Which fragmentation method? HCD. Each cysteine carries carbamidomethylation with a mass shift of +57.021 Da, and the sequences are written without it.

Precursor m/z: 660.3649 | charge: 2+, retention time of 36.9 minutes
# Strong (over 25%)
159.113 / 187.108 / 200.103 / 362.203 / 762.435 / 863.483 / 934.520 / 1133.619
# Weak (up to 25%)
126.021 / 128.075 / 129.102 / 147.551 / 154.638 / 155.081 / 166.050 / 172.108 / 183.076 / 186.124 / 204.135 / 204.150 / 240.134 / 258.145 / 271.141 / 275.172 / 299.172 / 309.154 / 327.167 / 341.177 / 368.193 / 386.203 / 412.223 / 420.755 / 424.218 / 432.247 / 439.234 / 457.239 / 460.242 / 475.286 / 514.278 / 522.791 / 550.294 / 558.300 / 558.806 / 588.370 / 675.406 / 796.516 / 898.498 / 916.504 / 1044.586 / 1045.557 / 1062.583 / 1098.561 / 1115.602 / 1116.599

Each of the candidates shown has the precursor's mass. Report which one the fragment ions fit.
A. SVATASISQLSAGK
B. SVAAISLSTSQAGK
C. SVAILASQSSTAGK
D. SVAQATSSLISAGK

Final answer: D, SVAQATSSLISAGK. Ion matches (b and y): 10 for A, 8 for B, 9 for C and 18 for D.

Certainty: near certain
Assignments: [(129.102, "y1-H2O"), (159.113, "a2"), (172.108, "int. AQ-CO"), (186.124, "y2-H2O"), (187.108, "b2"), (200.103, "int. AQ"), (204.135, "y2"), (240.134, "b3-H2O"), (258.145, "b3"), (271.141, "int. AQA"), (275.172, "y3"), (299.172, "int. VAQ"), (362.203, "y4"), (368.193, "b4-H2O"), (386.203, "b4"), (432.247, "y9²⁺"), (439.234, "b5-H2O"), (457.239, "b5"), (475.286, "y5"), (522.791, "y11-H2O²⁺"), (558.300, "y12-H2O²⁺"), (558.806, "y12-NH3²⁺"), (588.370, "y6"), (675.406, "y7"), (762.435, "y8"), (863.483, "y9"), (916.504, "y10-H2O"), (934.520, "y10"), (1045.557, "b11"), (1062.583, "y11"), (1115.602, "y12-H2O"), (1116.599, "b12"), (1133.619, "y12")]